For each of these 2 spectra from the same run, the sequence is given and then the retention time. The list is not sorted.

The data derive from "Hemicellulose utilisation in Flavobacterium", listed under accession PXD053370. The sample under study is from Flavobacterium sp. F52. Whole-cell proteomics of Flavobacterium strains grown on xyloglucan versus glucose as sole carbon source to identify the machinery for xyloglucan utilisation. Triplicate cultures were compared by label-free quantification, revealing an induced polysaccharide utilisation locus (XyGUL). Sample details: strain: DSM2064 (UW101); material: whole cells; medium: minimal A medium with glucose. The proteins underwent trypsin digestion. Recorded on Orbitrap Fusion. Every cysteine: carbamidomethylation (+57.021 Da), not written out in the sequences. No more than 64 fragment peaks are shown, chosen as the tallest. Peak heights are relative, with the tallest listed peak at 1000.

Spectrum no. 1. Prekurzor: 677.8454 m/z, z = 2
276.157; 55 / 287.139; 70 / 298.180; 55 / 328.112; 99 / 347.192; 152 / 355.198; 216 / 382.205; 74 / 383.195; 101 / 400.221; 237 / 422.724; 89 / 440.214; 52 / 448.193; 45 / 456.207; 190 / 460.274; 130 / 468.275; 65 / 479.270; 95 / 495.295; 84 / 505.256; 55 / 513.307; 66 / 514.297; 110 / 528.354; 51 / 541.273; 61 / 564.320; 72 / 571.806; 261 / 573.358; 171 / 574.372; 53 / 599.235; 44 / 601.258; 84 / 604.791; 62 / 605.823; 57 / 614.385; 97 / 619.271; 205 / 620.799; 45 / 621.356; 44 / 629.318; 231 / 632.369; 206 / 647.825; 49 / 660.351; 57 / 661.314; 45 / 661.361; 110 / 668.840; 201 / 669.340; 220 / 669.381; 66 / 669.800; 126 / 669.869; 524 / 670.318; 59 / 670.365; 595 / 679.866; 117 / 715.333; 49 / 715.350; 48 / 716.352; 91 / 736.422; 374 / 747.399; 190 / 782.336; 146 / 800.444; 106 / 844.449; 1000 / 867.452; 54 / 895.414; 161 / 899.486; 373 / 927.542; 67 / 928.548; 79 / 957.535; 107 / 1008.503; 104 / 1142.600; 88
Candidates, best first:
#1 PDDKYYLLAEK, high, 99%
Peak assignments:
276.157: y2
347.192: y3
460.274: y4
573.358: y5
736.422: y6
899.486: y7
514.297: y8²⁺
1142.600: y9
571.806: y9²⁺
629.318: y10²⁺
328.112: b3
456.207: b4
619.271: b5
782.336: b6
895.414: b7
1008.503: b8
604.791: b10²⁺
620.799: y10-NH3²⁺
601.258: b5-H2O
668.840: prec-H2O²⁺
669.340: prec-NH3²⁺
440.214: internal-YYL
RT: 22.1 min

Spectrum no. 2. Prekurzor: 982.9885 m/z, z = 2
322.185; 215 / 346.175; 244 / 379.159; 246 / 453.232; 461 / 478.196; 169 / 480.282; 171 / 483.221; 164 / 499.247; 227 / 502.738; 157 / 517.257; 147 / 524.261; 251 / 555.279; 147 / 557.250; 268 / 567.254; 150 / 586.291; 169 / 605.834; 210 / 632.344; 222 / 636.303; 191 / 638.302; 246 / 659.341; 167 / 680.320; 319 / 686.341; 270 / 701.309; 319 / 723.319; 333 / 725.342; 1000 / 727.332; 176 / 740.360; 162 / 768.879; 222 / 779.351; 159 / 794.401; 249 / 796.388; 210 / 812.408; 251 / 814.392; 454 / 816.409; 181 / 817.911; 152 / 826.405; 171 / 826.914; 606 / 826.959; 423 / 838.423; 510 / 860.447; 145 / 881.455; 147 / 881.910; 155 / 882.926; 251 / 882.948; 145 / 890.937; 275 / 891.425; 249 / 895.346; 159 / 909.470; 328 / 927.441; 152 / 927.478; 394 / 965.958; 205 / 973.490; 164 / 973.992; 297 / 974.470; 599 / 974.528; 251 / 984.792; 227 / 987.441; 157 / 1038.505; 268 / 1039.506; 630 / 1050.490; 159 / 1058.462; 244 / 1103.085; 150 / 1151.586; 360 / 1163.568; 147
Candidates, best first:
#1 AIEQDGSIIEALSNAMFR, high, 99%
Peak assignments:
322.185: y2
453.232: y3
524.261: y4
638.302: y5
725.342: y6
838.423: y7
909.470: y8
1038.505: y9
1151.586: y10
826.405: y15²⁺
890.937: y16²⁺
557.250: b5
701.309: b7
814.392: b8
927.478: b9
817.911: y15-NH3²⁺
881.910: y16-H2O²⁺
796.388: b8-H2O
1039.506: b10-NH3
973.992: prec-H2O²⁺
974.470: prec-NH3²⁺
RT: 45.9 min